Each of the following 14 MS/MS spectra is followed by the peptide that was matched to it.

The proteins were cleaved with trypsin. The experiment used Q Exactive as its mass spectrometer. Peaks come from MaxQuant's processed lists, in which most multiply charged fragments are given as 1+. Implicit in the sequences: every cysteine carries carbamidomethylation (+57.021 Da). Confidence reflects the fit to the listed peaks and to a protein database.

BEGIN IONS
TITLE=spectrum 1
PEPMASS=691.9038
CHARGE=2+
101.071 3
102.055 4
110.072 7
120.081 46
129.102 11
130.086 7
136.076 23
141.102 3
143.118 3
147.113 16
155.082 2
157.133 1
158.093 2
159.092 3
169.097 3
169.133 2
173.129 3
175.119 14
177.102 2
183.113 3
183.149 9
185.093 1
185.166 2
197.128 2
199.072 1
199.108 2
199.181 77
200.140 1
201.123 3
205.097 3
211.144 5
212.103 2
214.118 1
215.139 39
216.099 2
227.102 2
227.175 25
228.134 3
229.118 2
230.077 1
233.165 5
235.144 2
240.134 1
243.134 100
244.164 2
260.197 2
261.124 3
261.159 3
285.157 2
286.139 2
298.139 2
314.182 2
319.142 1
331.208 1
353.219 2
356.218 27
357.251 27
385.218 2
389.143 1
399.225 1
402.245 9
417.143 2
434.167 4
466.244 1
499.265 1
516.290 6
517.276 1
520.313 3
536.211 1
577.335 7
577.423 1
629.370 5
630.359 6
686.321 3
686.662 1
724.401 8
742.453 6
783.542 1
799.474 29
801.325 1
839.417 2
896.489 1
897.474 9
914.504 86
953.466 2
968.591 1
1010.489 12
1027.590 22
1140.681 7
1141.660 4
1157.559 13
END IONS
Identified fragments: 175.119: y1; 331.208: y3; 402.245: y4; 517.276: y5; 630.359: y6; 914.504: y9; 1027.590: y10; 1140.681: y11; 243.134: b2; 356.218: b3; 158.093: y1-17; 314.182: y3-17; 385.218: y4-17; 499.265: y5-18; 896.489: y9-18; 897.474: y9-17; 215.139: a2; 199.181: int(LI-28); 200.140: int(IN-28); 201.123: int(ID-28); 227.175: int(LI); 228.134: int(IN); 229.118: int(ID); 285.157: int(ING); 399.225: int(GLID); 102.055: E immonium
Best match: IELINGLIDAGVR (very strong)
Molecular formula: C61H107N17O19 | Calculated mass: 1381.7929 Da | Mass error: +0.1 ppm | Explained intensity: 57%

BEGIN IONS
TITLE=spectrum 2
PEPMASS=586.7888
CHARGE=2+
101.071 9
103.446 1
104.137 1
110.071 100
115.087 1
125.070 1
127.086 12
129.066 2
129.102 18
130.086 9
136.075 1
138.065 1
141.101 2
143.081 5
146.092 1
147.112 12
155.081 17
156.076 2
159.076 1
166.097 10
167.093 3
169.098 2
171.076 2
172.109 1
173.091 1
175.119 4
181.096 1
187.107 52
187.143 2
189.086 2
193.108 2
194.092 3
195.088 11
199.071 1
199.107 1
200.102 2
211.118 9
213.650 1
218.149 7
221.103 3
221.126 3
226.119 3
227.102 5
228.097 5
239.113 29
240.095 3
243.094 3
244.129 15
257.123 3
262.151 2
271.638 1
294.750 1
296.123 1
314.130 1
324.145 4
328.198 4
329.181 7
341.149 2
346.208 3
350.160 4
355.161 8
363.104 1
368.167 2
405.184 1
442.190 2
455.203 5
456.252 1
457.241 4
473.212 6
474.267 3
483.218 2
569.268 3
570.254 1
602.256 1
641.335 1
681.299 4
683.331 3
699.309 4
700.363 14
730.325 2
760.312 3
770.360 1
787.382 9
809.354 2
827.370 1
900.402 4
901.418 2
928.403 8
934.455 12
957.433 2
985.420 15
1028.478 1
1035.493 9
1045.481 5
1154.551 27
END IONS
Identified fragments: 147.112: y1; 218.149: y2; 346.208: y3; 474.267: y4; 700.363: y6; 787.382: y7; 934.455: y8; 1035.493: y9; 239.113: b2; 473.212: b4; 699.309: b6; 350.160: b6^2+; 827.370: b7; 129.102: y1-18; 130.086: y1-17; 328.198: y3-18; 329.181: y3-17; 456.252: y4-18; 457.241: y4-17; 683.331: y6-17; 770.360: y7-17; 221.103: b2-18; 368.167: b3-18; 455.203: b4-18; 681.299: b6-18; 341.149: b6-18^2+; 809.354: b7-18; 405.184: b7-18^2+; 211.118: a2; 172.109: int(QA-28); 199.107: int(PE-28); 200.102: int(QA); 227.102: int(PE); 257.123: int(QQ); 355.161: int(PEQ); 442.190: int(SPEQ); 483.218: int(PEQQ); 101.071: Q immonium; 110.071: H immonium
Best match: HTFSPEQQAK (very strong)
Molecular formula: C51H77N15O17 | Calculated mass: 1171.5622 Da | Mass error: +0.7 ppm | Explained intensity: 55%

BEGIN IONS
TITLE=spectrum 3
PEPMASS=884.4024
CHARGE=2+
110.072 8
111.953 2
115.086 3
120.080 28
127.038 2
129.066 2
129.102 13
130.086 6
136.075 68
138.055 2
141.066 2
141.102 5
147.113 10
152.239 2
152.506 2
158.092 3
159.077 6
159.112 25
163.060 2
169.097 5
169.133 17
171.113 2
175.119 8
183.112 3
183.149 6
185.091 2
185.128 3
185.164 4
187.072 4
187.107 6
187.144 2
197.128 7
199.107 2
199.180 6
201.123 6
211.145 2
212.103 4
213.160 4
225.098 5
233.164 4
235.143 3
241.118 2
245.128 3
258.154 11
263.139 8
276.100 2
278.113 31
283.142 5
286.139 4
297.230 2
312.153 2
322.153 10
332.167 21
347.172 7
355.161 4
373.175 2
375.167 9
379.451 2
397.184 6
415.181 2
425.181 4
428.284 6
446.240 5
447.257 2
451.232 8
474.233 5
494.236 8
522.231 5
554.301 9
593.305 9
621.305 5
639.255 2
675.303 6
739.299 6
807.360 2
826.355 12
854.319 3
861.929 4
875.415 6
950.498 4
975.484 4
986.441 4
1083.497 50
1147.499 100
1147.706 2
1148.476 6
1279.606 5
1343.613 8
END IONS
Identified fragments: 175.119: y1; 322.153: y2; 739.299: y6; 854.319: y7; 1147.499: y10; 1343.613: y12; 278.113: b3; 425.181: b4; 522.231: b5; 621.305: b6; 158.092: y1-17; 258.154: y2-64; 675.303: y6-64; 1083.497: y10-64; 397.184: a4; 494.236: a5; 593.305: a6; 312.153: int(PVD); 120.080: F immonium; 136.075: Y immonium
Best match: GGYFPVPPVDSSQDM(ox)R (very strong)
Molecular formula: C77H114N20O26S | Calculated mass: 1766.7934 Da | Mass error: -1.8 ppm | Explained intensity: 51%

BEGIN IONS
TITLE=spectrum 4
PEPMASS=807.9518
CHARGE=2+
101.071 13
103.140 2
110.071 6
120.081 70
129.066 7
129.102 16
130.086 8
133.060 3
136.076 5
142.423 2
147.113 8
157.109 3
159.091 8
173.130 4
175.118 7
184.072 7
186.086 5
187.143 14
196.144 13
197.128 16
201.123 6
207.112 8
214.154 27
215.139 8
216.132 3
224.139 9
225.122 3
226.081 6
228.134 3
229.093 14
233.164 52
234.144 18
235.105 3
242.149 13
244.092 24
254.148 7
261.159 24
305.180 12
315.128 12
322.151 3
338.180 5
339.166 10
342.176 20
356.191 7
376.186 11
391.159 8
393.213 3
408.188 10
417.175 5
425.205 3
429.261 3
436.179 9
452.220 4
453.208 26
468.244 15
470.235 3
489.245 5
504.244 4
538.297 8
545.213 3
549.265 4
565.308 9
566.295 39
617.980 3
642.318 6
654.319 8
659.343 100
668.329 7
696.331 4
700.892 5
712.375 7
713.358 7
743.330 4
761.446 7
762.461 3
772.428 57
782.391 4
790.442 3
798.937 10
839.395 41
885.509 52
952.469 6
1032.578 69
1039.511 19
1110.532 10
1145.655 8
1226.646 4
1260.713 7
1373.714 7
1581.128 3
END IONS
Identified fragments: 175.118: y1; 659.343: y6; 772.428: y7; 885.509: y8; 1032.578: y9; 1145.655: y10; 242.149: b2; 356.191: b3; 470.235: b4; 157.109: y1-18; 642.318: y6-17; 224.139: b2-18; 225.122: b2-17; 338.180: b3-18; 339.166: b3-17; 452.220: b4-18; 453.208: b4-17; 565.308: b5-18; 566.295: b5-17; 712.375: b6-18; 713.358: b6-17; 101.071: a1; 214.154: a2; 798.937: precursor-18^2+; 228.134: int(LN); 229.093: int(NN); 233.164: int(LF-28); 261.159: int(LF); 342.176: int(LNN); 489.245: int(NNLF); 120.081: F immonium
Best match: QLNNLFILPASQTR (very strong)
Molecular formula: C72H119N21O21 | Calculated mass: 1613.8889 Da | Mass error: +0.1 ppm | Explained intensity: 60%

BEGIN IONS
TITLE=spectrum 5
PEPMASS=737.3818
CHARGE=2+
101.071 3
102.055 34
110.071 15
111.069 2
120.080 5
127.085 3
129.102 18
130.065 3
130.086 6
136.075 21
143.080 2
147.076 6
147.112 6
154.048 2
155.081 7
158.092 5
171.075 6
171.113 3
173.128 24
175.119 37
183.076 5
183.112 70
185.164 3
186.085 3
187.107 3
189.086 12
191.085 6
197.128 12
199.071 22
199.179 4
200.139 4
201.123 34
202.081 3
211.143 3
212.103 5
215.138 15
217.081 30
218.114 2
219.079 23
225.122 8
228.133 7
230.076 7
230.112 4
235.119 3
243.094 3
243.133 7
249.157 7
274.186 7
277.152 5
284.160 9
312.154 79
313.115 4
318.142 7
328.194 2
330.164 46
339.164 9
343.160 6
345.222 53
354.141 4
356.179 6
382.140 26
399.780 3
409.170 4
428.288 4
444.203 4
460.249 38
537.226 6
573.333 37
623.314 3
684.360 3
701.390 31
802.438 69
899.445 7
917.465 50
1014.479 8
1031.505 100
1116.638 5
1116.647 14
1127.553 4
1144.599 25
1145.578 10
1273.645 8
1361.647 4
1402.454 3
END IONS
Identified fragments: 175.119: y1; 274.186: y2; 345.222: y3; 460.249: y4; 573.333: y5; 701.390: y6; 802.438: y7; 917.465: y8; 1031.505: y9; 1144.599: y10; 201.123: b2; 330.164: b3; 158.092: y1-17; 328.194: y3-17; 684.360: y6-17; 1014.479: y9-17; 183.112: b2-18; 312.154: b3-18; 173.128: a2; 171.113: int(AV); 189.086: int(SE-28); 199.071: int(SE-18); 200.139: int(LN-28); 202.081: int(ND-28); 212.103: int(TQ-18); 215.138: int(EL-28); 217.081: int(SE); 225.122: int(EL-18); 228.133: int(LN); 230.076: int(ND); 230.112: int(TQ); 243.133: int(EL); 343.160: int(LND); 444.203: int(SELN); 101.071: Q immonium; 102.055: E immonium
Best match: ISELNDTQLDAVR (very strong)
Molecular formula: C61H104N18O24 | Calculated mass: 1472.7471 Da | Mass error: +1.3 ppm | Explained intensity: 73%

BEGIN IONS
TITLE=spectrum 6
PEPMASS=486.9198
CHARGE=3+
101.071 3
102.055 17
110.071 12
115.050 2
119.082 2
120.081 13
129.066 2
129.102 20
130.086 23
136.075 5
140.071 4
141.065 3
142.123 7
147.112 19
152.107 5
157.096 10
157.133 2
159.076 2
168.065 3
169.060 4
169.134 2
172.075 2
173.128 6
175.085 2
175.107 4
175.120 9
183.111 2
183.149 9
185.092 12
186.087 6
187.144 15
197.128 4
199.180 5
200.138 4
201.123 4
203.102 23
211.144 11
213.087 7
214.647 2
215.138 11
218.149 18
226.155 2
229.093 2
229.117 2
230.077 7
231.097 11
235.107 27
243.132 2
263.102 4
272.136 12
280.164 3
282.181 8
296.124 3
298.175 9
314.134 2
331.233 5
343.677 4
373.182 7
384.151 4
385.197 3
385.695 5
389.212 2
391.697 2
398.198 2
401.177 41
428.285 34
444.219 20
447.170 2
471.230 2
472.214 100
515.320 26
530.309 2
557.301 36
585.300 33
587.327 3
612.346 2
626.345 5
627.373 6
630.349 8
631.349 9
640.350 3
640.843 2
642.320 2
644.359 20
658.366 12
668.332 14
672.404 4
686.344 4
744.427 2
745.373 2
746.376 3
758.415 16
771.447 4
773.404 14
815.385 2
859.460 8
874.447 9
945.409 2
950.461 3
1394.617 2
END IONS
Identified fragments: 147.112: y1; 218.149: y2; 331.233: y3; 428.285: y4; 214.647: y4^2+; 515.320: y5; 644.359: y6; 773.404: y7; 874.447: y8; 272.136: b2; 401.177: b3; 472.214: b4; 585.300: b5; 686.344: b6; 343.677: b6^2+; 815.385: b7; 129.102: y1-18; 130.086: y1-17; 200.138: y2-18; 201.123: y2-17; 626.345: y6-18; 384.151: b3-17; 668.332: b6-18; 373.182: a3; 444.219: a4; 557.301: a5; 157.096: int(SP-28); 183.149: int(PL-28); 185.092: int(SP); 187.144: int(IT-28); 197.128: int(IT-18); 203.102: int(TE-28); 211.144: int(PL); 213.087: int(TE-18); 215.138: int(IT); 231.097: int(TE); 280.164: int(SPL-18); 282.181: int(PLA); 296.124: int(ESP-18); 298.175: int(SPL); 314.134: int(ESP); 447.170: int(TEES); 102.055: E immonium
Best match: RDEAITEESPLAK (very strong)
Molecular formula: C61H103N17O24 | Calculated mass: 1457.7362 Da | Mass error: +0.9 ppm | Explained intensity: 71%

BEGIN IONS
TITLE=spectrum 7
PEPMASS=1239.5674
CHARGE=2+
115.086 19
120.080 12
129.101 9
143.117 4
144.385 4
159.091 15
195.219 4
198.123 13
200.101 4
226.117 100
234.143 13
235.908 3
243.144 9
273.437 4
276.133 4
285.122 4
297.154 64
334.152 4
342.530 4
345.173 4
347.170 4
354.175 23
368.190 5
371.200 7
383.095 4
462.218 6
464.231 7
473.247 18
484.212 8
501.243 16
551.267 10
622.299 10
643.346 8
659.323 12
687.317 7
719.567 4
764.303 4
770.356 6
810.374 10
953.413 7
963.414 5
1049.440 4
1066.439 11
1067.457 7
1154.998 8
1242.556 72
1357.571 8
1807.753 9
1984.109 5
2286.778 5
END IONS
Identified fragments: 234.143: y2; 464.231: y4; 551.267: y5; 622.299: y6; 810.374: y8; 1242.556: y12; 1357.571: y13; 1807.753: y16; 129.101: y1-18; 345.173: y3-18; 143.117: a2; 276.133: int(AGF); 297.154: int(PQA); 354.175: int(PQAG); 501.243: int(PQAGF); 687.317: int(PQAGFW); 120.080: F immonium; 159.091: W immonium
Best match: AVPQAGFWTYDPGFMSTASTESK (strong)
Molecular formula: C112H160N26O36S | Calculated mass: 2477.1209 Da | Mass error: -0.3 ppm | Explained intensity: 49%

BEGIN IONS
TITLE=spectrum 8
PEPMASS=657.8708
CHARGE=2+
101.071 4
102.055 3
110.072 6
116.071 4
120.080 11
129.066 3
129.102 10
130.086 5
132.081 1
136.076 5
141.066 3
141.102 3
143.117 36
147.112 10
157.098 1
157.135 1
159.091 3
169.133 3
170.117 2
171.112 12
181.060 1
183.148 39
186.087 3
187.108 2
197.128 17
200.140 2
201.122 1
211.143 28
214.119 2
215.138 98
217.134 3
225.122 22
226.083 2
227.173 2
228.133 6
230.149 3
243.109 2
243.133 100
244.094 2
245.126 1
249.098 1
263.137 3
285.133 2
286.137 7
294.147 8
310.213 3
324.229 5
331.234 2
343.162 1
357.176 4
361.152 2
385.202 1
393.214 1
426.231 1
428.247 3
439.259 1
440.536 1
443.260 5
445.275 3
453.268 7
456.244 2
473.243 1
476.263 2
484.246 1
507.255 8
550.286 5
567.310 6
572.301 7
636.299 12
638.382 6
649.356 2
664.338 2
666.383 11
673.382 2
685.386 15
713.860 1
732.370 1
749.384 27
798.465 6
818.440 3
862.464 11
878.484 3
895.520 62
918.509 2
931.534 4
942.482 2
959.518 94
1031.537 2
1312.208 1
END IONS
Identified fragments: 147.112: y1; 294.147: y2; 393.214: y3; 507.255: y4; 636.299: y5; 749.384: y6; 862.464: y7; 959.518: y8; 243.133: b2; 453.268: b4; 129.102: y1-18; 130.086: y1-17; 230.149: y2-64; 443.260: y4-64; 572.301: y5-64; 685.386: y6-64; 798.465: y7-64; 895.520: y8-64; 225.122: b2-18; 102.055: a1; 215.138: a2; 649.356: precursor-17^2+; 183.148: int(IP-28); 211.143: int(IP); 214.119: int(NV); 227.173: int(LI); 244.094: int(EN); 324.229: int(LIP); 343.162: int(ENV); 357.176: int(LEN); 361.152: int(NVM(ox)); 456.244: int(LENV); 567.310: int(PLLEN); 666.383: int(PLLENV)
Best match: ELIPLLENVM(ox)K (very strong)
Molecular formula: C59H103N13O18S | Calculated mass: 1313.7265 Da | Mass error: +0.4 ppm | Explained intensity: 75%

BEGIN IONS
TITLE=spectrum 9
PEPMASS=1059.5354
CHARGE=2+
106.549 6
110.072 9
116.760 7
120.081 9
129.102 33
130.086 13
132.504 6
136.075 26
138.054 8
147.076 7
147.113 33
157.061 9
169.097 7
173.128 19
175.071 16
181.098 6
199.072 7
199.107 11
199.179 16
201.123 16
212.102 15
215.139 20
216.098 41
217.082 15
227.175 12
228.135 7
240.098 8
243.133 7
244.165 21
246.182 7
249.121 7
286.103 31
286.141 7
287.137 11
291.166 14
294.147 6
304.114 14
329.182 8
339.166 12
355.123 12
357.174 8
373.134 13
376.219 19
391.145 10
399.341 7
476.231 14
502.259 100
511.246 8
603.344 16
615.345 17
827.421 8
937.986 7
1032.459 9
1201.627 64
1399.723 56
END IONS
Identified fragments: 147.113: y1; 376.219: y3; 603.344: y5; 175.071: b2; 304.114: b3; 391.145: b4; 129.102: y1-18; 130.086: y1-17; 157.061: b2-18; 286.103: b3-18; 373.134: b4-18; 147.076: a2; 286.141: int(PTS); 329.182: int(LNT); 339.166: int(LEN-18); 357.174: int(LEN)
Best match: SSESLNTPTPTSALENITQK (strong)
Molecular formula: C88H148N24O36 | Calculated mass: 2117.0488 Da | Mass error: +3.5 ppm | Explained intensity: 28%

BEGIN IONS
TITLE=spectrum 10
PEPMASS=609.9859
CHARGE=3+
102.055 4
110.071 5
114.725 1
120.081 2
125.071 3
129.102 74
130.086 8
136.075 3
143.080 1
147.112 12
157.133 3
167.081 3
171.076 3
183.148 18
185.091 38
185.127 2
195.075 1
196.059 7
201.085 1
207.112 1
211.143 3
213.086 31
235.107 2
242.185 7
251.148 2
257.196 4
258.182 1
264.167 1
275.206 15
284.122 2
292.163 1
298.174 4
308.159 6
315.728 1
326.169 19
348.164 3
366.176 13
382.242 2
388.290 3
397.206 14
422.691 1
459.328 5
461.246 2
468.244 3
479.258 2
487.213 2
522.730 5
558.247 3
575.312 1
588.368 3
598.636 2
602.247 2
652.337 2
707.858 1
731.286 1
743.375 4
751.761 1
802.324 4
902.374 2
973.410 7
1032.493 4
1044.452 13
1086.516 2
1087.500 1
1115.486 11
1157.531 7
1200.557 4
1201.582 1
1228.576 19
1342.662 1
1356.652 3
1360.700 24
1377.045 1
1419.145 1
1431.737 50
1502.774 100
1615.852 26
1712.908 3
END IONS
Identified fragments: 147.112: y1; 275.206: y2; 388.290: y3; 459.328: y4; 588.368: y5; 652.337: y11^2+; 1615.852: y15; 1712.908: y16; 213.086: b2; 129.102: y1-18; 130.086: y1-17; 257.196: y2-18; 258.182: y2-17; 195.075: b2-18; 185.091: a2; 102.055: E immonium
Best match: DPVAAASRDDEIEALKK (very strong)
Molecular formula: C77H130N22O29 | Calculated mass: 1826.9374 Da | Mass error: -0.8 ppm | Explained intensity: 35%

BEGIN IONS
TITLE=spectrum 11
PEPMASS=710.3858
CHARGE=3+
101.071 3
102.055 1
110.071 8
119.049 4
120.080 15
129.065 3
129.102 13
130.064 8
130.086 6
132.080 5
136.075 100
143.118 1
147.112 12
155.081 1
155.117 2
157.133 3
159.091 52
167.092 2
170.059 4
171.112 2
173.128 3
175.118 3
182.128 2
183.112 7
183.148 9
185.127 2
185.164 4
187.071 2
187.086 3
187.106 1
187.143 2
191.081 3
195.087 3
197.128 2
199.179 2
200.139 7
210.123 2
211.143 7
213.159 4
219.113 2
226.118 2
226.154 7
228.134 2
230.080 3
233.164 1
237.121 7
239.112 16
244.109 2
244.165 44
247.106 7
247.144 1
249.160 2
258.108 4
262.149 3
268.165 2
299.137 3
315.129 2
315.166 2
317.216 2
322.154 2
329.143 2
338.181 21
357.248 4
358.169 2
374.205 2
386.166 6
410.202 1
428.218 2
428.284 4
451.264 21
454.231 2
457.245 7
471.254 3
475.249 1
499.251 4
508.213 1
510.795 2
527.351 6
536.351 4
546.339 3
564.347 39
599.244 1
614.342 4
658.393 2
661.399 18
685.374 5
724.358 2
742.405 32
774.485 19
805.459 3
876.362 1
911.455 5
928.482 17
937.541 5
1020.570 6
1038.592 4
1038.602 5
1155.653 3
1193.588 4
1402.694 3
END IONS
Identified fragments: 147.112: y1; 244.165: y2; 357.248: y3; 428.284: y4; 614.342: y6; 742.405: y8; 928.482: y9; 239.112: b2; 338.181: b3; 451.264: b4; 564.347: b5; 661.399: b6; 774.485: b7; 937.541: b8; 1038.602: b9; 129.102: y1-18; 130.086: y1-17; 226.154: y2-18; 911.455: y9-17; 546.339: b5-18; 510.795: b9-18^2+; 536.351: a5; 101.071: int(GA-28); 129.065: int(GA); 157.133: int(AL-28); 183.148: int(LP-28); 185.127: int(AL); 185.164: int(VL-28); 187.071: int(AD); 211.143: int(LP); 213.159: int(VL); 258.108: int(AAD); 315.129: int(GAAD); 329.143: int(AADA); 374.205: int(PLY); 475.249: int(PLYT); 508.213: int(TYWG); 110.071: H immonium; 136.075: Y immonium; 159.091: W immonium
Best match: THVLLPLYTYWGAADALPK (very strong)
Molecular formula: C103H153N23O26 | Calculated mass: 2128.1357 Da | Mass error: -0.1 ppm | Explained intensity: 72%

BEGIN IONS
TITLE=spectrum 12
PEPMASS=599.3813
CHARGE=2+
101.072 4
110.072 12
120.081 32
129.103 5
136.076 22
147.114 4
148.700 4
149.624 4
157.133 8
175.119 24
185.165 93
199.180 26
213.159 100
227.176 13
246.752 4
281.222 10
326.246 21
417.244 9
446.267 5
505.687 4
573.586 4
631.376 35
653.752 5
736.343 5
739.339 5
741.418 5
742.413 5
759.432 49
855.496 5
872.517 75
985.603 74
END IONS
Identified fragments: 175.119: y1; 417.244: y3; 631.376: y5; 759.432: y6; 872.517: y7; 985.603: y8; 213.159: b2; 326.246: b3; 741.418: y6-18; 742.413: y6-17; 855.496: y7-17; 185.165: a2; 199.180: int(LI-28); 227.176: int(LI); 101.072: Q immonium
Best match: VLILQTLLER (very strong)
Molecular formula: C55H100N14O15 | Calculated mass: 1196.7493 Da | Mass error: -1.0 ppm | Explained intensity: 80%

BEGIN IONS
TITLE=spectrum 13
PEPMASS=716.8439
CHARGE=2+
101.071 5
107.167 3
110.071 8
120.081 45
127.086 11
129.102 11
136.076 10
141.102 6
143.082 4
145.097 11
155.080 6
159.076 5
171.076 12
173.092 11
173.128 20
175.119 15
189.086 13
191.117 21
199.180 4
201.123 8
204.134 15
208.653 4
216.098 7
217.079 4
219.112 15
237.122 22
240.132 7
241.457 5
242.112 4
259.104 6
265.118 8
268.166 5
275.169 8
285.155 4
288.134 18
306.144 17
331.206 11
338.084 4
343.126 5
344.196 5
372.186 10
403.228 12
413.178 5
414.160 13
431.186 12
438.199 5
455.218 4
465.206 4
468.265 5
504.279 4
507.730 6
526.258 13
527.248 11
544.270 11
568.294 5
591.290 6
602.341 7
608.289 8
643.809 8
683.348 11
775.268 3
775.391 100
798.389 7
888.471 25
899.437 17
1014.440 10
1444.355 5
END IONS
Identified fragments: 175.119: y1; 331.206: y3; 468.265: y4; 683.348: y6; 798.389: y7; 899.437: y8; 507.730: y9^2+; 219.112: b2; 306.144: b3; 288.134: b3-18; 191.117: a2; 101.071: Q immonium; 110.071: H immonium; 120.081: F immonium
Best match: FASLDTDSQHGVR (very strong)
Molecular formula: C60H93N19O22 | Calculated mass: 1431.6743 Da | Mass error: -0.7 ppm | Explained intensity: 28%

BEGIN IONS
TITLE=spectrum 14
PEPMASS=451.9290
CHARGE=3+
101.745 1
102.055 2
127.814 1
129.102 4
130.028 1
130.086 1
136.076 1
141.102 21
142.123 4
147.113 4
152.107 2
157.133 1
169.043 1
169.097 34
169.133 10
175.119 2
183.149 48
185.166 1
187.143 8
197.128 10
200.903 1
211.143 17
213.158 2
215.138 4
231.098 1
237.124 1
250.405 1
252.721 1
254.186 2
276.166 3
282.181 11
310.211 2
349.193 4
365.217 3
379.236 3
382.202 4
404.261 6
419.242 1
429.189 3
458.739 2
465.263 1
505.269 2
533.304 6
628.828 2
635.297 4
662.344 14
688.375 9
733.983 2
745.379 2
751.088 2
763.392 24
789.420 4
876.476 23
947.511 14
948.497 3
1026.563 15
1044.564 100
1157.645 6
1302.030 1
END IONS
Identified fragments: 147.113: y1; 404.261: y3; 533.304: y4; 662.344: y5; 763.392: y6; 382.202: y6^2+; 876.476: y7; 947.511: y8; 1044.564: y9; 1157.645: y10; 197.128: b2; 310.211: b3; 129.102: y1-18; 130.086: y1-17; 745.379: y6-18; 1026.563: y9-18; 169.133: a2; 141.102: int(PA-28); 169.097: int(PA); 183.149: int(PL-28); 187.143: int(LT-28); 211.143: int(PL); 215.138: int(LT); 231.098: int(TE); 282.181: int(LPA); 379.236: int(PLPA); 102.055: E immonium
Best match: VPLPALTEETRK (very strong)
Molecular formula: C60H104N16O19 | Calculated mass: 1352.7664 Da | Mass error: -0.9 ppm | Explained intensity: 84%